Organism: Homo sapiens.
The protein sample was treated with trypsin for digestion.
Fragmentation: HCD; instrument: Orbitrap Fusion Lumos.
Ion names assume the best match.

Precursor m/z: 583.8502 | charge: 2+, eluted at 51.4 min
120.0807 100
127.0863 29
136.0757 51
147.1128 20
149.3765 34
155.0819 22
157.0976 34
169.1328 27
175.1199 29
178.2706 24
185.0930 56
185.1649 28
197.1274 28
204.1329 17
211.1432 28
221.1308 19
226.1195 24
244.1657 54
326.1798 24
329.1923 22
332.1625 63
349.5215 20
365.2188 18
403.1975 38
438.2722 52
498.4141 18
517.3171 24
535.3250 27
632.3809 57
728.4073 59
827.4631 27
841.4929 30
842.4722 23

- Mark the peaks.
  147.1128 [y(1) +K], 244.1657 [y(2) +P], 438.2722 [y(4) +PP], 155.0819 [b(2) +GP], 535.3250 [b(6)], 632.3809 [b(7) +P], 517.3171 [b(6)-H2O], 127.0863 [a(2)], 365.2188 [internal-PGPL]

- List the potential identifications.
  GPGPLLPPPPPK (99%)

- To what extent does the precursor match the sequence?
  The m/z calculates to 583.8502, so the error is -0.1 ppm.